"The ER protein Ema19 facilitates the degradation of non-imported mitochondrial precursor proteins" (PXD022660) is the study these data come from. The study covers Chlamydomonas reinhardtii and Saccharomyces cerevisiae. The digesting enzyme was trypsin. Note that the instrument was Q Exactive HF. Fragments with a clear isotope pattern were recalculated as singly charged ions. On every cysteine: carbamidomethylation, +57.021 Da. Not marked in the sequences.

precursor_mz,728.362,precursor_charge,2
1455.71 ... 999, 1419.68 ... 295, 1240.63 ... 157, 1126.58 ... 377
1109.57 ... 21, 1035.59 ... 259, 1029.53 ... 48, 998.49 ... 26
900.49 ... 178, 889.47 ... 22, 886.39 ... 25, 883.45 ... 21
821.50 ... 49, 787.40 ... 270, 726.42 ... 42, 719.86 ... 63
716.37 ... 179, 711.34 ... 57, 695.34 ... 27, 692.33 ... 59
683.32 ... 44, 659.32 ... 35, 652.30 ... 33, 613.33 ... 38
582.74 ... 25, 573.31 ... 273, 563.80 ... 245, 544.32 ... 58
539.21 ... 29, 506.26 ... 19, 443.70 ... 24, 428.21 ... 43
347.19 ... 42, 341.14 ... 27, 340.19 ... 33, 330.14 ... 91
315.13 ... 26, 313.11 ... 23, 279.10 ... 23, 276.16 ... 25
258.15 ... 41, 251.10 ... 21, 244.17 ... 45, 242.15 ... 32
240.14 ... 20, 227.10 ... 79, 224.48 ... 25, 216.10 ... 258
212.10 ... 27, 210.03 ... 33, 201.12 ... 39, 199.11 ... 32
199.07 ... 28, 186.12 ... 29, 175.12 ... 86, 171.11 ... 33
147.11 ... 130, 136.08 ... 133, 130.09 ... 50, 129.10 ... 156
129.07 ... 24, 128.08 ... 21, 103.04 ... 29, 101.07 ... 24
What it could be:
1) TNNPELAGDRSGPK (high)
Chemical formula: C59H98N20O23 | Share of listed intensity explained: 65% | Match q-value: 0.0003 | From protein: Eukaryotic translation initiation factor 2 subunit beta (SUI3, P09064) | Residues: 144-157 | Taxon: Saccharomyces cerevisiae | Order not fixed by the main ion series: T1-N2, G8-D9, R10-G12
Fragment assignments:
1455.71 ... 999 = precursor, 1419.68 ... 295 = ?, 1240.63 ... 157 = y12, 1126.58 ... 377 = y11
1109.57 ... 21 = y11-NH3, 1035.59 ... 259 = ?, 1029.53 ... 48 = y10, 998.49 ... 26 = ?
900.49 ... 178 = y9, 889.47 ... 22 = ?, 886.39 ... 25 = ?, 883.45 ... 21 = ?
821.50 ... 49 = ?, 787.40 ... 270 = y8, 726.42 ... 42 = ?, 719.86 ... 63 = precursor-NH3++
716.37 ... 179 = y7, 711.34 ... 57 = ?, 695.34 ... 27 = ?, 692.33 ... 59 = ?
683.32 ... 44 = ?, 659.32 ... 35 = ?, 652.30 ... 33 = b6-NH3, 613.33 ... 38 = ?
582.74 ... 25 = ?, 573.31 ... 273 = ?, 563.80 ... 245 = y11++, 544.32 ... 58 = y5
539.21 ... 29 = b5-NH3, 506.26 ... 19 = y10-H2O++, 443.70 ... 24 = ?, 428.21 ... 43 = ?
347.19 ... 42 = ?, 341.14 ... 27 = int(NPE), 340.19 ... 33 = int(PEL), 330.14 ... 91 = b3
315.13 ... 26 = ?, 313.11 ... 23 = b3-NH3, 279.10 ... 23 = ?, 276.16 ... 25 = ?
258.15 ... 41 = ?, 251.10 ... 21 = ?, 244.17 ... 45 = y2, 242.15 ... 32 = int(LAG)
240.14 ... 20 = ?, 227.10 ... 79 = int(PE), 224.48 ... 25 = ?, 216.10 ... 258 = b2
212.10 ... 27 = int(NP), 210.03 ... 33 = ?, 201.12 ... 39 = ?, 199.11 ... 32 = int(PE-CO)
199.07 ... 28 = b2-NH3, 186.12 ... 29 = ?, 175.12 ... 86 = ?, 171.11 ... 33 = ?
147.11 ... 130 = y1, 136.08 ... 133 = ?, 130.09 ... 50 = y1-NH3, 129.10 ... 156 = y1-H2O
129.07 ... 24 = int(AG), 128.08 ... 21 = ?, 103.04 ... 29 = ?, 101.07 ... 24 = int(AG-CO)